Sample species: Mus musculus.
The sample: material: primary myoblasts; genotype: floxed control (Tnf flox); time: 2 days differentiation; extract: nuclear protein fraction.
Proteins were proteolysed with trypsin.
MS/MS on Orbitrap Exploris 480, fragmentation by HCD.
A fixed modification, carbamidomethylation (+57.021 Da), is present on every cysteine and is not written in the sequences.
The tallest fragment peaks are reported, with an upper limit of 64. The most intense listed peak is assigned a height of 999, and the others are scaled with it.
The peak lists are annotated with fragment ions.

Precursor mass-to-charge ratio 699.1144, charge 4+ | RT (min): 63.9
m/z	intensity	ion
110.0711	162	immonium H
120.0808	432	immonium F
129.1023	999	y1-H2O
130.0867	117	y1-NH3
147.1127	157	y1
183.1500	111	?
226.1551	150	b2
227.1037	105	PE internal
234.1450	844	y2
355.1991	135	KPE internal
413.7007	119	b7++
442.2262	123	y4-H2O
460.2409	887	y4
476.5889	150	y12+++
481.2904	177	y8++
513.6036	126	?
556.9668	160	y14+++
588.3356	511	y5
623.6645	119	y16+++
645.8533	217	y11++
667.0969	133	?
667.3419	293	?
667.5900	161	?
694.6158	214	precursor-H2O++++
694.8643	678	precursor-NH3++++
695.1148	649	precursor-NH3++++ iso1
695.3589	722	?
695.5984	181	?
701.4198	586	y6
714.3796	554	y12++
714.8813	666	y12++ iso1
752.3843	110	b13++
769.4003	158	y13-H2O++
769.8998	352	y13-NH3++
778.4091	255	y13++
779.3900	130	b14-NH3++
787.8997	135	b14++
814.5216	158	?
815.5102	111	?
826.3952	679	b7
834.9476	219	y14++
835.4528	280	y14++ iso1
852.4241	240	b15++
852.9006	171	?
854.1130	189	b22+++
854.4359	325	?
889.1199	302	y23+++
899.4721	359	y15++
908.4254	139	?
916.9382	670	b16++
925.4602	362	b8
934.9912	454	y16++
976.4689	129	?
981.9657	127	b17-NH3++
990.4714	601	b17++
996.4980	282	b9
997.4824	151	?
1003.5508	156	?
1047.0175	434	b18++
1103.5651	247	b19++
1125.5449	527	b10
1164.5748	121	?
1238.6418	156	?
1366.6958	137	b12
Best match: KPLQEDDVAEIQHAEEFLIKPESK
P(correct): 0.99
Formula: C124H197N31O42 | Monoisotopic mass: 2792.4232 Da | Explained intensity: 83% | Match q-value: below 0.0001 | Source protein: H/ACA ribonucleoprotein complex subunit DKC1 (Dkc1, Q9ESX5) | Organism: Mus musculus | Precursor neutral mass: 2792.428 Da | Residues whose order the peaks leave open: L3-D7, P21-E22